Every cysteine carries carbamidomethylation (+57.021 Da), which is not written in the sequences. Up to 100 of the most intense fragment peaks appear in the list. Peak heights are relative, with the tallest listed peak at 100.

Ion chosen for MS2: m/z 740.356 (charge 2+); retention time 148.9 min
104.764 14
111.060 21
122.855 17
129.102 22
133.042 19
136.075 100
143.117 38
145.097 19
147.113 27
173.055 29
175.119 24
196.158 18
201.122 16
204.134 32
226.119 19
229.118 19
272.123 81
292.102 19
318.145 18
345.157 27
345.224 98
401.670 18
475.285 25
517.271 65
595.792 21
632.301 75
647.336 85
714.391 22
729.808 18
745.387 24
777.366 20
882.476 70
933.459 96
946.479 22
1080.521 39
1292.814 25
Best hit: DGVQFSAQGDTGIGK
Confidence: 0.99
Formula: C62H98N18O24
Explained intensity: 35%
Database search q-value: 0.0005
From protein: DNA sliding clamp PCNA (TRIADDRAFT_50695, B3S4Q9)
Position in protein: 165-179
Neutral mass: 1478.697 Da
Order not shown by the fragments: D1-G2, S6-Q8, G9-D10, T11-I13
Ion assignments:
147.113 y_1
204.134 y_2
475.285 y_5
647.336 y_7
933.459 y_10
1080.521 y_11
173.055 b_2
272.123 b_3
129.102 y_1-H2O
595.792 y_12-H2O^2+

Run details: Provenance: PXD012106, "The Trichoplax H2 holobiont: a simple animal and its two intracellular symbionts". Source organism: Trichoplax sp. H2. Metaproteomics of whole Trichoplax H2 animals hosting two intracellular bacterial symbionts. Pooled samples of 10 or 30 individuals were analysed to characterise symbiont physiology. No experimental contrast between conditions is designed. Proteolytic enzyme: trypsin. Fragmentation by HCD; spectra measured on Q Exactive.